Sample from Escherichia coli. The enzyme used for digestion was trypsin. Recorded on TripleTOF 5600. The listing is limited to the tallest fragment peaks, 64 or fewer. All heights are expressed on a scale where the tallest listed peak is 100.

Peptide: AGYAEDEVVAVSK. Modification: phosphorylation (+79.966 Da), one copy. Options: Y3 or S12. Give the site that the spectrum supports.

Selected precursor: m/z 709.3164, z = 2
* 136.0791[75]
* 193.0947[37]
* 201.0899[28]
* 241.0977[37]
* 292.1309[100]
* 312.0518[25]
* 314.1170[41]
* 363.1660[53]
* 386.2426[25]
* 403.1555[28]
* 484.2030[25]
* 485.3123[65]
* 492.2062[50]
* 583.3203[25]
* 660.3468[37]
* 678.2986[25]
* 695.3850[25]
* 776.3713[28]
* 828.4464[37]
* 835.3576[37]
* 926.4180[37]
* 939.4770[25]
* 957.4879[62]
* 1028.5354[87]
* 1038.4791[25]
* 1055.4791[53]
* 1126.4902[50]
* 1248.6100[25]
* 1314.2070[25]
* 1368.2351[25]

S12 carries the modification: AGYAEDEVVAVS[+79.9663]K. Fits S12, not Y3: b3 at 292.1309, b4 at 363.1660 and y9 at 1055.4791.

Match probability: 99%
Peak identities:
y2	314.1170
y8	926.4180
y9	1055.4791
y10	1126.4902
b3	292.1309
b4	363.1660
b5	492.2062
b8	835.3576
y4-98	386.2426
y5-98	485.3123
y8-98	828.4464
y9-98	957.4879
y10-98	1028.5354
y12-98	1248.6100